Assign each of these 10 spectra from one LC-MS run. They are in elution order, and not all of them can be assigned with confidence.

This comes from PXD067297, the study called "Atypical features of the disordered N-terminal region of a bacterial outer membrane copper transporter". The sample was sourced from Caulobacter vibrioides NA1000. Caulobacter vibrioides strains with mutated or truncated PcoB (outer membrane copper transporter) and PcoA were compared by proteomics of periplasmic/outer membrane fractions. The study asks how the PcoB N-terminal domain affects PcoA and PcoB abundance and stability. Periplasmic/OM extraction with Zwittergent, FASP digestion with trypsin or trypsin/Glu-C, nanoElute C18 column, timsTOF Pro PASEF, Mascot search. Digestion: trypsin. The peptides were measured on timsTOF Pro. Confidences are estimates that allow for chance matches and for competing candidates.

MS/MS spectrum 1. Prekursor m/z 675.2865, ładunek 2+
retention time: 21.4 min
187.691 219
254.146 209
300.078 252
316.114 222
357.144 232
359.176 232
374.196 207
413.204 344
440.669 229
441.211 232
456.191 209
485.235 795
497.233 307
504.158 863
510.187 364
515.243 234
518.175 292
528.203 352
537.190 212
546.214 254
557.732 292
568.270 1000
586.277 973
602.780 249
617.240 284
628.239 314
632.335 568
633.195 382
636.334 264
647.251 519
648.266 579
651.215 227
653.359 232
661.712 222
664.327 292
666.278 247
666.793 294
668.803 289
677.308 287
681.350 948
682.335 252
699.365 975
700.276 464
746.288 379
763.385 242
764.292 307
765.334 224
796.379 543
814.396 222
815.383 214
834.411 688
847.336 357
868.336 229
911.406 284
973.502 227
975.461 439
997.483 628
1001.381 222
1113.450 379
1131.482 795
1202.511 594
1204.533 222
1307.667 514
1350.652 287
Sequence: LADGQTLDDSDAE
Chance of being right: 99%
Theoretical neutral mass: 1348.5630 Da | Precursor mass error: -3.4 ppm | Organism: Caulobacter vibrioides
Peak annotations:
m/z 316.114: y3-H2O
m/z 485.235: b5
m/z 518.175: y5-H2O
m/z 568.270: b6-H2O
m/z 586.277: b6
m/z 633.195: y6-H2O
m/z 651.215: y6
m/z 666.278: p-H2O++
m/z 681.350: b7-H2O
m/z 682.335: b7-NH3
m/z 699.365: b7
m/z 746.288: y7-H2O
m/z 764.292: y7
m/z 796.379: b8-H2O
m/z 814.396: b8
m/z 847.336: y8-H2O
m/z 911.406: b9-H2O
m/z 1113.450: b11-H2O
m/z 1131.482: b11
m/z 1202.511: b12

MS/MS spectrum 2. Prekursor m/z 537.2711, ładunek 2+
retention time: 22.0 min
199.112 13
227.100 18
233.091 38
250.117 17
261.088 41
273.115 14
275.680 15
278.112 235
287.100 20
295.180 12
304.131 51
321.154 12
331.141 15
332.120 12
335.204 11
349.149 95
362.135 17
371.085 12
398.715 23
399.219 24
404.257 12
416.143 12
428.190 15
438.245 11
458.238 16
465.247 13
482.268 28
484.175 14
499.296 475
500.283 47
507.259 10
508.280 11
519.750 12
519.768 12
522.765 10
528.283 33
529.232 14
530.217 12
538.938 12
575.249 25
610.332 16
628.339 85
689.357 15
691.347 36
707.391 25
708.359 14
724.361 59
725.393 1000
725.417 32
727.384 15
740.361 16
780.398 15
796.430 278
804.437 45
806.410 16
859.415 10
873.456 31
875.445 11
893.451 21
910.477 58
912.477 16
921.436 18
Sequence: YNAPEPLNR
Chance of being right: 99%
Theoretical neutral mass: 1072.5302 Da | Precursor mass error: -2.3 ppm | Organism: Caulobacter vibrioides
Peak annotations:
m/z 227.100: int(PE)
m/z 250.117: a2
m/z 261.088: b2-NH3
m/z 278.112: b2
m/z 321.154: a3
m/z 331.141: b3-H2O
m/z 332.120: b3-NH3
m/z 349.149: b3
m/z 398.715: y7++
m/z 399.219: y7++ M+1
m/z 428.190: b4-H2O
m/z 482.268: y4-NH3
m/z 499.296: y4
m/z 575.249: b5
m/z 610.332: y5-H2O
m/z 628.339: y5
m/z 707.391: y6-H2O
m/z 708.359: y6-NH3
m/z 725.393: y6
m/z 796.430: y7
m/z 893.451: y8-NH3
m/z 910.477: y8

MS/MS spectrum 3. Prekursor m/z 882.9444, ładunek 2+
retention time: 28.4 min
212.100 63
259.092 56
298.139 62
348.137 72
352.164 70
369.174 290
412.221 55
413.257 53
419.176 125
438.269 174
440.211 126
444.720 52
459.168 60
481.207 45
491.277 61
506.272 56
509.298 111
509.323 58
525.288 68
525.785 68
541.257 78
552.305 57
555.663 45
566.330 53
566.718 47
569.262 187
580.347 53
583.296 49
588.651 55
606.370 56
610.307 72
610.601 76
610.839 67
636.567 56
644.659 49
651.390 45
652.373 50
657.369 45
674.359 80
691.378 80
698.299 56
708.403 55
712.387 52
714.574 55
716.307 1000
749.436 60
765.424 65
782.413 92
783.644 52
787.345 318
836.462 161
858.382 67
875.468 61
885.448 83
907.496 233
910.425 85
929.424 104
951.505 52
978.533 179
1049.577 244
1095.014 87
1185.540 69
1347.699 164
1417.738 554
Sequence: none found

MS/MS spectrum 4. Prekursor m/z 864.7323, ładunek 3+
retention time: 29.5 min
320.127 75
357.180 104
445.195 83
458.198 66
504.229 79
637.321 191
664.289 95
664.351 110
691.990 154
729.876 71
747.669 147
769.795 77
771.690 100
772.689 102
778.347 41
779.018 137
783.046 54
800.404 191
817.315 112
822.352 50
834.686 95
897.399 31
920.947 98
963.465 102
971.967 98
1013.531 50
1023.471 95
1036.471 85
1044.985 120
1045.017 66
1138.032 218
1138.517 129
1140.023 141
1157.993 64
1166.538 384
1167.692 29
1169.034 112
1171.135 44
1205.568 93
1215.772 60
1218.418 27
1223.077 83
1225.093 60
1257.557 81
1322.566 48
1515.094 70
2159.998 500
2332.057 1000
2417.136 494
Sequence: DAGLKPSDINYVNAHGTSTM[Oxidation]ADGIE
Chance of being right: 85%
Runners-up: another sequence or form (15%)
Theoretical neutral mass: 2591.1810 Da | Precursor mass error: -2.3 ppm | Organism: Caulobacter vibrioides
Peak annotations:
m/z 320.127: int(TM[Oxidation]A)
m/z 357.180: b4
m/z 504.229: y5
m/z 637.321: b12++
m/z 729.876: b14++
m/z 920.947: b18++
m/z 1036.471: b20-NH3++
m/z 1044.985: b20++
m/z 1138.032: b22++
m/z 1157.993: b23-NH3++
m/z 1166.538: b23++
m/z 1223.077: b24++
m/z 2159.998: b21
m/z 2332.057: b23

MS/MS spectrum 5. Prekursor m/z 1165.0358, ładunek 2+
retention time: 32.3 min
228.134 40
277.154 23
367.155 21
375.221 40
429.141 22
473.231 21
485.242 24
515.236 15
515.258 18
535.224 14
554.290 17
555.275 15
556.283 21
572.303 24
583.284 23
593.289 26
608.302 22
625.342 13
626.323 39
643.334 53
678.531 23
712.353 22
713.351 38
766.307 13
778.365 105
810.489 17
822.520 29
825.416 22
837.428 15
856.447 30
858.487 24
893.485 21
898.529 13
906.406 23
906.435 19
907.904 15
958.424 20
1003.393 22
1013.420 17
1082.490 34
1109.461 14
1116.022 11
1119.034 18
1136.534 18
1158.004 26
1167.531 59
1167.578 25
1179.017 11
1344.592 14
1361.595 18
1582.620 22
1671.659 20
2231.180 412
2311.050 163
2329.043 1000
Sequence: QVSSAVASMDSMTQQNASMVKE
Chance of being right: 90%
Theoretical neutral mass: 2328.0396 Da | Precursor mass error: +7.5 ppm | Organism: Caulobacter vibrioides
Peak annotations:
m/z 228.134: b2
m/z 375.221: y3
m/z 473.231: b5
m/z 554.290: b6-H2O
m/z 555.275: b6-NH3
m/z 572.303: b6
m/z 593.289: y5
m/z 626.323: b7-NH3
m/z 643.334: b7
m/z 712.353: b8-H2O
m/z 713.351: b8-NH3
m/z 778.365: y7
m/z 906.435: y8
m/z 958.424: b10-H2O
m/z 1082.490: b21-H2O++
m/z 1582.620: y14-NH3

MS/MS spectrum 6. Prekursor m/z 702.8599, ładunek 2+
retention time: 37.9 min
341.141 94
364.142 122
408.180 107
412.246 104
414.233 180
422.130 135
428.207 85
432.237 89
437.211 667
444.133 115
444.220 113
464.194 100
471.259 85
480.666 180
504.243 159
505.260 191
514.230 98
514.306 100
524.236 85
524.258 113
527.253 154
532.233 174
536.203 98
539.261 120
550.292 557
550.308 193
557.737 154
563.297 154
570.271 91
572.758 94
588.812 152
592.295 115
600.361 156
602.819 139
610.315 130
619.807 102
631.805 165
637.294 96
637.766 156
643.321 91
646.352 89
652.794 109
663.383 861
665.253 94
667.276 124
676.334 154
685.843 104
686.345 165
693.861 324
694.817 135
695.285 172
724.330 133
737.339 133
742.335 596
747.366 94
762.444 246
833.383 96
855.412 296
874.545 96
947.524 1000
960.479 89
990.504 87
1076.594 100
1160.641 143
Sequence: AEQ[Deamidated]GAGQVLLFDR
Chance of being right: 95%
Theoretical neutral mass: 1403.7045 Da | Precursor mass error: +0.5 ppm | Organism: Caulobacter vibrioides
Peak annotations:
m/z 437.211: y3
m/z 550.292: y4
m/z 602.819: y11++
m/z 646.352: y5-NH3
m/z 663.383: y5
m/z 693.861: p-H2O++
m/z 724.330: b8-H2O
m/z 742.335: b8
m/z 762.444: y6
m/z 855.412: b9
m/z 947.524: y8

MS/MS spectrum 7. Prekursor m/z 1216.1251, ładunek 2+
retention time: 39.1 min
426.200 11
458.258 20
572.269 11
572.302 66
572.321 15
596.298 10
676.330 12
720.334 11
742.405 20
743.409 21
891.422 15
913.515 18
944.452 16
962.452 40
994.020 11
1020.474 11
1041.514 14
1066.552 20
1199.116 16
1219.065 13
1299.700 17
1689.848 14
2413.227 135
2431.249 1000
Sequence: EAVFQTTNAGLGQTTAVGIGGDPVK
Chance of being right: 90%
Theoretical neutral mass: 2430.2391 Da | Precursor mass error: -1.4 ppm | Organism: Caulobacter vibrioides
Peak annotations:
m/z 458.258: y4
m/z 572.302: y6
m/z 676.330: b6
m/z 742.405: y8
m/z 891.422: b8
m/z 944.452: b9-H2O
m/z 962.452: b9
m/z 1066.552: y22++
m/z 1299.700: y14
m/z 1689.848: b17
m/z 2431.249: p

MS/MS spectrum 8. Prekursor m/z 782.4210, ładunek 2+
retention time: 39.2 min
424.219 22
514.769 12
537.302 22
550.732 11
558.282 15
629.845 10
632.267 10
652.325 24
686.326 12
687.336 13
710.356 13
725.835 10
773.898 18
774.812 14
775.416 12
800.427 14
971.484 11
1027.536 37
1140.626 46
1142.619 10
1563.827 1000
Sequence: RAC[Carbamidomethyl]LGQLIDLYNK
Chance of being right: 90%
Theoretical neutral mass: 1562.8239 Da | Precursor mass error: +2.3 ppm | Organism: Caulobacter vibrioides
Peak annotations:
m/z 424.219: y3
m/z 537.302: y4
m/z 558.282: b5
m/z 652.325: y5
m/z 1027.536: b9
m/z 1140.626: b10
m/z 1563.827: p

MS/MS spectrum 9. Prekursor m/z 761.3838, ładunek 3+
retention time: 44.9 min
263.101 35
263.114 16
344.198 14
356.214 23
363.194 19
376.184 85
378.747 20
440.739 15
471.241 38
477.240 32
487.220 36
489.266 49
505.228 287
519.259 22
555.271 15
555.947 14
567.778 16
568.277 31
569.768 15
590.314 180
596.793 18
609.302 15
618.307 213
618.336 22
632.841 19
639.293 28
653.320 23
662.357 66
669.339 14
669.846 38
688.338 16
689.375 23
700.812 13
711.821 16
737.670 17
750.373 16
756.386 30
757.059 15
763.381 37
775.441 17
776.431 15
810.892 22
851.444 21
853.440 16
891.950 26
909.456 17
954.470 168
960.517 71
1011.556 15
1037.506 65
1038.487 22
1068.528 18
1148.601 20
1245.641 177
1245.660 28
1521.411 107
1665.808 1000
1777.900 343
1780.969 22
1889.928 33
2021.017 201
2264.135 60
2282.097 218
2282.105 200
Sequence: IIDHC[Carbamidomethyl]IVGEPTSANLLGDMVK
Chance of being right: 90%
Theoretical neutral mass: 2281.1446 Da | Precursor mass error: -6.6 ppm | Organism: Caulobacter vibrioides
Peak annotations:
m/z 519.259: b9++
m/z 567.778: b10++
m/z 609.302: b11-H2O++
m/z 618.307: b11++
m/z 639.293: b5
m/z 662.357: y6
m/z 688.338: b13-H2O++
m/z 775.441: y7
m/z 851.444: b7
m/z 960.517: y9
m/z 1037.506: b9
m/z 1068.528: b20++
m/z 1148.601: y11
m/z 1245.660: y12

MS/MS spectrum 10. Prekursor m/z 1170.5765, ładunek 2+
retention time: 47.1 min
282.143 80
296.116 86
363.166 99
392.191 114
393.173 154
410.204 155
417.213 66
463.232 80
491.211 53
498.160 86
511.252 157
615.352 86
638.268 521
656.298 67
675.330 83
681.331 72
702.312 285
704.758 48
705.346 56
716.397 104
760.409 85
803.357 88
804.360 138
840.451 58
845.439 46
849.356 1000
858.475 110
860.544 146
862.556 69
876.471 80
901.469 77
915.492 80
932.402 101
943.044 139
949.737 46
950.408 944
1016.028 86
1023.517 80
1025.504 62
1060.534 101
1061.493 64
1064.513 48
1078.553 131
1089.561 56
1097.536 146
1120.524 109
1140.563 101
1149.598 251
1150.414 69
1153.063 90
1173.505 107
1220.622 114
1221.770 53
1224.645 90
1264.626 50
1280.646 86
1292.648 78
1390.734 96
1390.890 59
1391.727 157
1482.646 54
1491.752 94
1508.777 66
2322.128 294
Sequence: VPGVYVTAAGYAAGITPNPTYEE
Chance of being right: 90%
Theoretical neutral mass: 2339.1321 Da | Precursor mass error: +2.7 ppm | Organism: Caulobacter vibrioides
Peak annotations:
m/z 363.166: int(AAGY)
m/z 410.204: int(TPNP)
m/z 417.213: int(PGVY)
m/z 491.211: int(PTYE)
m/z 615.352: b6
m/z 638.268: y5
m/z 702.312: int(PNPTYE)
m/z 716.397: b7
m/z 840.451: b9-H2O
m/z 849.356: y7
m/z 858.475: b9
m/z 915.492: b10
m/z 932.402: y8-H2O
m/z 950.408: y8
m/z 1060.534: b11-H2O
m/z 1078.553: b11
m/z 1120.524: y10
m/z 1149.598: b12
m/z 1220.622: b13
m/z 1390.734: b15
m/z 1391.727: b15 M+1
m/z 1482.646: y14